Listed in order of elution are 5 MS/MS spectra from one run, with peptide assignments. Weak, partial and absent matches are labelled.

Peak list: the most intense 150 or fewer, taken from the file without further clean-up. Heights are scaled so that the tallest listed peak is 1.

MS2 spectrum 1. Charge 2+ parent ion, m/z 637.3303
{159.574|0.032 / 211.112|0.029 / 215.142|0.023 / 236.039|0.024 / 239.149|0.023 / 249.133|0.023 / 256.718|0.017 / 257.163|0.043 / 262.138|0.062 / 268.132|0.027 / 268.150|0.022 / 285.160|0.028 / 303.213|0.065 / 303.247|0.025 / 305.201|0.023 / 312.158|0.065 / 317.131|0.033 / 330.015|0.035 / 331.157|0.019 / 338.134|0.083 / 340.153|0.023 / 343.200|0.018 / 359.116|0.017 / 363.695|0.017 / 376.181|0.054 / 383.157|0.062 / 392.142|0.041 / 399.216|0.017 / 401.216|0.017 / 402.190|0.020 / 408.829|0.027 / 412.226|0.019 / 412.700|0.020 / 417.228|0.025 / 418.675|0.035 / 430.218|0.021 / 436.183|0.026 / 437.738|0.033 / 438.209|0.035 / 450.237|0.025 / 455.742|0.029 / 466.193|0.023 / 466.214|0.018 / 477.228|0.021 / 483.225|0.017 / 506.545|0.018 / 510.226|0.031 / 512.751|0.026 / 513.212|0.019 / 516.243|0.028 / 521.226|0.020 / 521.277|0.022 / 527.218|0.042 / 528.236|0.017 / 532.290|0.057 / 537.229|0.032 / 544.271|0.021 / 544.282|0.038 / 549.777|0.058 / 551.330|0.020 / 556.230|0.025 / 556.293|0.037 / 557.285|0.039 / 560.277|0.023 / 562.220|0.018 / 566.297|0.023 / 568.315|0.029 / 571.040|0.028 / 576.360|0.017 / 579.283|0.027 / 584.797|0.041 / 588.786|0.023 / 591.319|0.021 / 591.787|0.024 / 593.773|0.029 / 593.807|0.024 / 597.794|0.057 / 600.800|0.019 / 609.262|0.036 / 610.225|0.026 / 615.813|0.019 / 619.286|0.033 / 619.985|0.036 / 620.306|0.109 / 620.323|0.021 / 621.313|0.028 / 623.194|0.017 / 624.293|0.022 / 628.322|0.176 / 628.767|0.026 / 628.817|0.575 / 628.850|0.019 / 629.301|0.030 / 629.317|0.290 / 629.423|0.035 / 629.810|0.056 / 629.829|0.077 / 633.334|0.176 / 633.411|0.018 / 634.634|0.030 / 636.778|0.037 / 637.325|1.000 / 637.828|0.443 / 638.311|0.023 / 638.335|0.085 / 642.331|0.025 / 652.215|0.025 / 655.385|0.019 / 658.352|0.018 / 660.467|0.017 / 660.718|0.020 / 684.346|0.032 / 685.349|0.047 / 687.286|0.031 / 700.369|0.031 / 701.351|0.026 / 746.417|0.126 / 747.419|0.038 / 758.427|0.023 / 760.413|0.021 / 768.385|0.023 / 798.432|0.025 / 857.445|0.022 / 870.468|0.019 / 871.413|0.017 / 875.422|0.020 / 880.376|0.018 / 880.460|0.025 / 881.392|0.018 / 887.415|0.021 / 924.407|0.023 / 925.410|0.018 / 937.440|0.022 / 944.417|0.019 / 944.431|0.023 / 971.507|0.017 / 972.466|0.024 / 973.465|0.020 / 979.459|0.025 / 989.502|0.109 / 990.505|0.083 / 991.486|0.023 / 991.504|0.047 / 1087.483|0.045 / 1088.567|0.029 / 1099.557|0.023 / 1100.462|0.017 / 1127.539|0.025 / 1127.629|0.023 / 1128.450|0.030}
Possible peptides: no peptide assigned

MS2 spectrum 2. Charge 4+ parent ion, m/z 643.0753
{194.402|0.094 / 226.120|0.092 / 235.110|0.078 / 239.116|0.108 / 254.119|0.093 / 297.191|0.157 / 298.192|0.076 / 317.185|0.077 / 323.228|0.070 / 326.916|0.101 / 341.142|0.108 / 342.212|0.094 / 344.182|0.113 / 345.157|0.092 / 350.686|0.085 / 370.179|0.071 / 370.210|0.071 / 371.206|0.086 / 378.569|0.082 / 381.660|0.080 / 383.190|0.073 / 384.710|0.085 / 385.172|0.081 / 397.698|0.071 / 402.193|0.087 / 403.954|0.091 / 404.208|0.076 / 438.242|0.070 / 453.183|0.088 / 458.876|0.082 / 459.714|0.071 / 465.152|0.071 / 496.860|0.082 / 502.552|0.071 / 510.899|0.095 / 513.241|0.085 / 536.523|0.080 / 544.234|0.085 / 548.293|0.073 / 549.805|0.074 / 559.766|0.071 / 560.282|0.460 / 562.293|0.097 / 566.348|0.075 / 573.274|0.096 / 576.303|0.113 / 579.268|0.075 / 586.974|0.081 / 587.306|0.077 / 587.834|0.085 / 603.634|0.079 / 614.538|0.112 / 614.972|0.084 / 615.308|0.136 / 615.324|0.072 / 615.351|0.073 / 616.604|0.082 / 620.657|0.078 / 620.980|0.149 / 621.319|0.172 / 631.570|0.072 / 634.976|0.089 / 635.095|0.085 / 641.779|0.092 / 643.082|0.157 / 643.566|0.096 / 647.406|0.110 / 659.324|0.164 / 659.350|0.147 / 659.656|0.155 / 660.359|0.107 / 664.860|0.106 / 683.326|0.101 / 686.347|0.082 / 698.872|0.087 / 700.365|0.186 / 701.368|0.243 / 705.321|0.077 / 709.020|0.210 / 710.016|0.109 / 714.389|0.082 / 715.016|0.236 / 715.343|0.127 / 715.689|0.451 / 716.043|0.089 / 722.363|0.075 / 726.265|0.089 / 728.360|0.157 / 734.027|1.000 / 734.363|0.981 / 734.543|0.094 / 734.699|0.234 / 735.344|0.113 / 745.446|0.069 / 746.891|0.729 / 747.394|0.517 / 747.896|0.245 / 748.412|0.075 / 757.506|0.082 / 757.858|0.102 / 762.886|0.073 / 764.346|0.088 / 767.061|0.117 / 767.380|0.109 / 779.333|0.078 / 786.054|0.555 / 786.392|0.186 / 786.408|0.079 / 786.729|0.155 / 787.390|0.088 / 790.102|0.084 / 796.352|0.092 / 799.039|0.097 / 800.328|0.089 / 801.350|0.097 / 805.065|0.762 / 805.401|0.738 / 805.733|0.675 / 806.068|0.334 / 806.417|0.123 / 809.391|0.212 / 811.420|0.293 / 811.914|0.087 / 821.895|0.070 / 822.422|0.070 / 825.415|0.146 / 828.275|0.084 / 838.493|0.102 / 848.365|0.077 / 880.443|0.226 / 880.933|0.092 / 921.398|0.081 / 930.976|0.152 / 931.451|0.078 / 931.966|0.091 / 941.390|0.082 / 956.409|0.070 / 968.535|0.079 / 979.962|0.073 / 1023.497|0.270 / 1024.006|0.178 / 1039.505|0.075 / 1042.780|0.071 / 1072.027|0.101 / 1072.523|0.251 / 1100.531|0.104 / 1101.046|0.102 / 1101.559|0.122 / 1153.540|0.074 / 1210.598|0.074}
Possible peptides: no peptide assigned

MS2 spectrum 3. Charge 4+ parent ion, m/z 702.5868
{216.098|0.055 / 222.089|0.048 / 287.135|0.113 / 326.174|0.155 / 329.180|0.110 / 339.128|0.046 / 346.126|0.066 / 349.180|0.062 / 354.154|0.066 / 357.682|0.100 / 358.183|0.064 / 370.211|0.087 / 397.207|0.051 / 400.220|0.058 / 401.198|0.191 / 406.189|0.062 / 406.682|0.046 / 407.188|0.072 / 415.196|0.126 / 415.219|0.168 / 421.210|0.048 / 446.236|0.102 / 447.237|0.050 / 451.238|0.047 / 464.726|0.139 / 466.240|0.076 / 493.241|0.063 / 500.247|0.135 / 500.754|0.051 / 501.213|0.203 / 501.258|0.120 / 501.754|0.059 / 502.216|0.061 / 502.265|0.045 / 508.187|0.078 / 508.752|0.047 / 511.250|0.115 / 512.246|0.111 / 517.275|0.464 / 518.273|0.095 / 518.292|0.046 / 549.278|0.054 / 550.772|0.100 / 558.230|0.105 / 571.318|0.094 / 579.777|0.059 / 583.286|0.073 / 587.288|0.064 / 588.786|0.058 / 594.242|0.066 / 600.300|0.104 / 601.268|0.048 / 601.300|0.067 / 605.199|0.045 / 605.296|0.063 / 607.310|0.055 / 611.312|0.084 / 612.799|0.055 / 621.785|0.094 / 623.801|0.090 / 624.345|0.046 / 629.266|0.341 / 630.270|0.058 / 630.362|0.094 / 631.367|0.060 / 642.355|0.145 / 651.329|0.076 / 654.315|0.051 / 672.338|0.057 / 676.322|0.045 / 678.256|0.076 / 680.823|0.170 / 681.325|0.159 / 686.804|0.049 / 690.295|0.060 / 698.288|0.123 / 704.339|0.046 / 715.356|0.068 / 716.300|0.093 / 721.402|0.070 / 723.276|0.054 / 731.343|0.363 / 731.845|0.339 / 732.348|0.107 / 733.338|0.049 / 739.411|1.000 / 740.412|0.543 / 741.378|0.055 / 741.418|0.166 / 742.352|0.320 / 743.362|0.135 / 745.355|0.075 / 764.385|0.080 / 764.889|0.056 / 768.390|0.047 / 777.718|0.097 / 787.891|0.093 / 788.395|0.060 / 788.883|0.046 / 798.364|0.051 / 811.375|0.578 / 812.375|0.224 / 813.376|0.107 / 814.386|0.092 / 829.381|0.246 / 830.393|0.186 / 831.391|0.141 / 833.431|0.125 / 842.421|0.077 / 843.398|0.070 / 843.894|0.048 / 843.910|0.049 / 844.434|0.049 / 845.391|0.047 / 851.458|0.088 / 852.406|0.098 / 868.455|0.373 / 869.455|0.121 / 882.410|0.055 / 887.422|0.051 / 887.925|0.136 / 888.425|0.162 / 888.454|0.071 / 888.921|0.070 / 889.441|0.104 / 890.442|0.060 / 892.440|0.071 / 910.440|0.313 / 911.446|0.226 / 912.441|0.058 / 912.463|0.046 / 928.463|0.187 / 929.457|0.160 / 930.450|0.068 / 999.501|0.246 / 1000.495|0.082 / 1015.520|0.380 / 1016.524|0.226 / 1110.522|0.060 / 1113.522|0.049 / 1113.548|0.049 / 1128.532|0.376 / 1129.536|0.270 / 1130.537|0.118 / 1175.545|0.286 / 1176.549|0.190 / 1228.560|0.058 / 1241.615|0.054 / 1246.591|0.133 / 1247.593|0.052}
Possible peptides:
1) AYHEQLSVAEITNAC[+57.0215]FEPANQM[+57.0215]VK: 35%
Fragment matches: int(TNA) = 287.135, int(QLS) = 329.180, b(3)-18 = 354.154, int(ITNA) = 400.220, b(7)-18(2+) = 406.189, b(7)-17(2+) = 406.682, b(7)(2+) = 415.196, int(AEIT) = 415.219, b(8)(2+) = 464.726, b(9)(2+) = 500.247, b(4) = 501.213, b(4) isotope = 502.216, int(AC[+57.0215]FE) = 508.187, int(YHEQ) = 558.230, a(5) = 601.268, b(11)-17(2+) = 612.799, b(5) = 629.266, b(5) isotope = 630.270, y(11)(2+) = 676.322, y(12)(2+) = 733.338, b(6) = 742.352, b(6) isotope = 743.362, b(14)(2+) = 764.385, b(14)(2+) isotope = 764.889, b(7)-18 = 811.375, b(7)-18 isotope = 812.375, b(7)-18 2nd isotope = 813.376, b(7)-18 3rd isotope = 814.386, b(7) = 829.381, y(7) = 844.434, b(8)-18 = 910.440, b(8)-18 isotope = 911.446, b(8)-18 2nd isotope = 912.441, b(8) = 928.463, b(9) = 999.501, b(10)-18 = 1110.522, b(10) = 1128.532, b(10) isotope = 1129.536, b(10) 2nd isotope = 1130.537, b(11) = 1241.615

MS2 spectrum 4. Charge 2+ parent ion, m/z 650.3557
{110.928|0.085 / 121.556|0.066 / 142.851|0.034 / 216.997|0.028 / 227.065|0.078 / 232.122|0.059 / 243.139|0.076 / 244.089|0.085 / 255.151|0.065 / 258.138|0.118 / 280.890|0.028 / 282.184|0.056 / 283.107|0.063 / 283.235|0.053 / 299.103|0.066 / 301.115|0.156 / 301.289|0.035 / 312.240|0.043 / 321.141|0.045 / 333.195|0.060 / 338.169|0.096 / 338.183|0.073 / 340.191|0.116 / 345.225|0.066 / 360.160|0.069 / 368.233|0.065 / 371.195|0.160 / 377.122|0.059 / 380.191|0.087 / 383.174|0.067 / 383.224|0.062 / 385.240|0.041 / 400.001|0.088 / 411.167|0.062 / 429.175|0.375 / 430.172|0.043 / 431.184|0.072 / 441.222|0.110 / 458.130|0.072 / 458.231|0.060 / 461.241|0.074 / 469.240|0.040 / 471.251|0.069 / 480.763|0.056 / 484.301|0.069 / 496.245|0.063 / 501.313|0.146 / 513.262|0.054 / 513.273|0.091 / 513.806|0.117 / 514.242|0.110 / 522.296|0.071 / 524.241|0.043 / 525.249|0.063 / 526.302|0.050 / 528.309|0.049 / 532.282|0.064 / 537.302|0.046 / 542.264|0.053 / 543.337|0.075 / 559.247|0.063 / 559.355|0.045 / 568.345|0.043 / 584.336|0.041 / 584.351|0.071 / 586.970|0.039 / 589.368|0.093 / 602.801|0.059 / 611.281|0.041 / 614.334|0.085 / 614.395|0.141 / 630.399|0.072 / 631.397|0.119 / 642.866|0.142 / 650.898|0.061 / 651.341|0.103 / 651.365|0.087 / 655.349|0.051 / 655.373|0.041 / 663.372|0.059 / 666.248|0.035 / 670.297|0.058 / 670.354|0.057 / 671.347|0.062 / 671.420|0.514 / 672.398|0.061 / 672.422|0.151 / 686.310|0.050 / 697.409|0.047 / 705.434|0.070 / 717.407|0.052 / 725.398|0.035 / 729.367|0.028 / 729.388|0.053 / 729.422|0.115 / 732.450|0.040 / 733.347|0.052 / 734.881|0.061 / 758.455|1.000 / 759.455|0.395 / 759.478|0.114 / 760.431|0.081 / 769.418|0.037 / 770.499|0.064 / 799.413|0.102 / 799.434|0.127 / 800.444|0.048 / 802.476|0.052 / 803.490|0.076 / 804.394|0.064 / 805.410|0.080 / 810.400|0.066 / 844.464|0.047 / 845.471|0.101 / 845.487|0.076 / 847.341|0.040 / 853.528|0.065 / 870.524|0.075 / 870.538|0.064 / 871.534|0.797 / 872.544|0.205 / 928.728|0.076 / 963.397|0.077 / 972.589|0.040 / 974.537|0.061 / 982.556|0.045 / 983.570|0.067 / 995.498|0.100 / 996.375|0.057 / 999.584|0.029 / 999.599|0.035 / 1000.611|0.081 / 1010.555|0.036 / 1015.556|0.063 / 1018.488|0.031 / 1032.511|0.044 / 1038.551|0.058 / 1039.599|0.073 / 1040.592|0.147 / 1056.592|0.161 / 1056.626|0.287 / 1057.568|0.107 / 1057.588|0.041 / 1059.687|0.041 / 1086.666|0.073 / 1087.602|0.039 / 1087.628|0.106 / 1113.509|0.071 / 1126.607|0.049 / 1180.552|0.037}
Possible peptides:
1) [+57.0215]-DAGQISGLNVLR: 70%
Fragment matches: b(2) = 244.089, b(3)-18 = 283.107, b(3) = 301.115, b(4)-18 = 411.167, b(4) = 429.175, y(4) = 501.313, b(5)-18 = 524.241, b(5) = 542.264, b(6)-18 = 611.281, y(5) = 614.395, y(6) = 671.420, y(6) isotope = 672.422, b(7) = 686.310, y(7) = 758.455, y(7) isotope = 759.455, y(8)-18 = 853.528, y(8) = 871.534, y(8) isotope = 872.544, y(9)-17 = 982.556, b(10)-17 = 995.498, y(9) = 999.599, y(10)-17 = 1039.599, y(10) = 1056.626

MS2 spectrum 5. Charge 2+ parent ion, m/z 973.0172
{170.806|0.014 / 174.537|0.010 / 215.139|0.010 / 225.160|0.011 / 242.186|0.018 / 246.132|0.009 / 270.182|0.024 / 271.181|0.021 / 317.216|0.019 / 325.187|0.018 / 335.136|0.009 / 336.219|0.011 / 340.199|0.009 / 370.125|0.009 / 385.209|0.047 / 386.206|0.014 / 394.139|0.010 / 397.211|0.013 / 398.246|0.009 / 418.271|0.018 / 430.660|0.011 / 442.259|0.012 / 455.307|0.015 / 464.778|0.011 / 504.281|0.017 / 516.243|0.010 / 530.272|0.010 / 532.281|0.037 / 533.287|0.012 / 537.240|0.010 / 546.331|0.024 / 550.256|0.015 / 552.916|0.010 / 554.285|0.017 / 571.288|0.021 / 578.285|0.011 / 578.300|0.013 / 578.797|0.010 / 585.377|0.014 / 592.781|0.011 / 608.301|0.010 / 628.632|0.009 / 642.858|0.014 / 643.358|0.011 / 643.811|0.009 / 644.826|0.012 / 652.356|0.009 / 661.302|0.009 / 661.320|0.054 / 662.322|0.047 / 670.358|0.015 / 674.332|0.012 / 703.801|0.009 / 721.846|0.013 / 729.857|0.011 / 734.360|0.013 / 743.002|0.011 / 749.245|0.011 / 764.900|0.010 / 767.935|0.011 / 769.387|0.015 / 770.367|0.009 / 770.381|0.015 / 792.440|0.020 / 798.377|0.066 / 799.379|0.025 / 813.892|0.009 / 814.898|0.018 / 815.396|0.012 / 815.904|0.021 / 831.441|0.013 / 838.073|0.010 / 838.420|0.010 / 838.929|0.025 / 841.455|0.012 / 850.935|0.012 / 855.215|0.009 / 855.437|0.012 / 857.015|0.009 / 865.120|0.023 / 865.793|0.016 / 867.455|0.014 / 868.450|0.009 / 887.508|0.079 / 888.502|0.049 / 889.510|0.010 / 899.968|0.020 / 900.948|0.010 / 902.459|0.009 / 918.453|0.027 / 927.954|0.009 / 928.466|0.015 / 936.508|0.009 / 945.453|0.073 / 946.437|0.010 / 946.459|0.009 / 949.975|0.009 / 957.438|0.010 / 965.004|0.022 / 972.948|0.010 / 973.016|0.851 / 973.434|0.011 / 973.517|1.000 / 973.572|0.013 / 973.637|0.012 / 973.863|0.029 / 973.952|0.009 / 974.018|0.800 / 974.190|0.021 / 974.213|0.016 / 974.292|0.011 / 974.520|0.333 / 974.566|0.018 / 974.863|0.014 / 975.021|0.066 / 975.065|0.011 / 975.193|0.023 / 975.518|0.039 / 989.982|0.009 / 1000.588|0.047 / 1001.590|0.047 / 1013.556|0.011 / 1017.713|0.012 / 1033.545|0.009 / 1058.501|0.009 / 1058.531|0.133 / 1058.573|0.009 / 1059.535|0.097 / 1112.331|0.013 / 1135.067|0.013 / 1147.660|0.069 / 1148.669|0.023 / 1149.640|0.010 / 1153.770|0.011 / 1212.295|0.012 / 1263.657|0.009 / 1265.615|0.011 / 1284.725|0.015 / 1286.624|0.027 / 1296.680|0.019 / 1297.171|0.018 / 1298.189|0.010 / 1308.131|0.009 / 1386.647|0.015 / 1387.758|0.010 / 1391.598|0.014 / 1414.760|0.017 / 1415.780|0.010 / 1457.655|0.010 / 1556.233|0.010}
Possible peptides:
1) [+57.0215]-VLDFEHFLPMLQTVAK: 75%
Fragment matches: a(2) = 242.186, b(2) = 270.182, y(3) = 317.216, b(3) = 385.209, y(4) = 418.271, a(4) = 504.281, b(4) = 532.281, b(4) isotope = 533.287, y(5) = 546.331, int(PMLQT) = 571.288, b(9)(2+) = 578.300, b(9)(2+) isotope = 578.797, y(11)(2+) = 642.858, y(11)(2+) isotope = 643.358, b(10)(2+) = 643.811, b(5) = 661.320, b(5) isotope = 662.322, int(PMLQTV) = 670.358, a(6) = 770.381, b(6) = 798.377, b(6) isotope = 799.379, b(13)(2+) = 814.898, b(13)(2+) isotope = 815.396, b(13)(2+) 2nd isotope = 815.904, y(14)(2+) = 838.420, b(14)-18(2+) = 855.437, y(8) = 887.508, b(15)(2+) = 899.968, b(7) = 945.453, b(7) isotope = 946.459, precursor(2+) = 973.016, precursor(2+) isotope = 973.517, y(9) = 1000.588, y(9) isotope = 1001.590, b(8) = 1058.531, b(8) isotope = 1059.535, y(10) = 1147.660, y(10) isotope = 1148.669, y(11) = 1284.725, b(10) = 1286.624

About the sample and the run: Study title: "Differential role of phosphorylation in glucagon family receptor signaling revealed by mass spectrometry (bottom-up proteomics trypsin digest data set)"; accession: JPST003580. Organism: Homo sapiens. Recorded for this sample: strain: FreeStyle 293-F; material: cells; treatment: vehicle (DMSO); time: 10 min. The protease used was trypsin.